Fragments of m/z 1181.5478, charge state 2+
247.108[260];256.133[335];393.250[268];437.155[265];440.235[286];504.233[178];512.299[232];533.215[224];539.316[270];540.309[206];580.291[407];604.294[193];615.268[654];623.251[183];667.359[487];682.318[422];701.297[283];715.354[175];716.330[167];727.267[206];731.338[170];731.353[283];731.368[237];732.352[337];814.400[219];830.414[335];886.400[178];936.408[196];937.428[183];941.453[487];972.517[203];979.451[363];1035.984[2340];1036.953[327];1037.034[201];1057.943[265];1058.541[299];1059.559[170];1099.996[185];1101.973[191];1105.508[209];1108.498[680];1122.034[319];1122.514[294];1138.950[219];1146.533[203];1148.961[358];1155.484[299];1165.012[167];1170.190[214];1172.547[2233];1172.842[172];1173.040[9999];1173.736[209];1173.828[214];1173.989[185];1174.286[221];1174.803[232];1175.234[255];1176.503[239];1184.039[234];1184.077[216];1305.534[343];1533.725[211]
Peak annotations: 393.250 y3, 682.318 y5, 1176.503 y9, 1305.534 y10, 1035.984 y17++, 731.353 b6, 830.414 b7, 1108.498 b18++, 615.268 b5-NH3, 941.453 b8-NH3, 1099.996 b18-NH3++, 1172.547 p-H2O++, 1173.040 p-NH3++
First choice: QYPWGVVQVENENHC[Propionamide]DFVK
Conf.: good
Molecular formula: C106H152N28O32S | Monoisotopic mass: 2361.0848 Da | Share of listed intensity explained: 60% | Cleavages seen: 8 of 18 | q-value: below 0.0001 | Order taken from the database: Q1-Y2, P3-V6, Q8-V9, N11-H14, C15-D16, F17-V18

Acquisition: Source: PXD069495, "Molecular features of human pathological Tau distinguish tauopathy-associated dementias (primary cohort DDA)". The sample originates from Homo sapiens. The sample: material: cerebral cortex; clinical group: chronic traumatic encephalopathy; extract: sarkosyl-insoluble fraction. The protease used was trypsin. Mass spectrometer used: timsTOF Pro.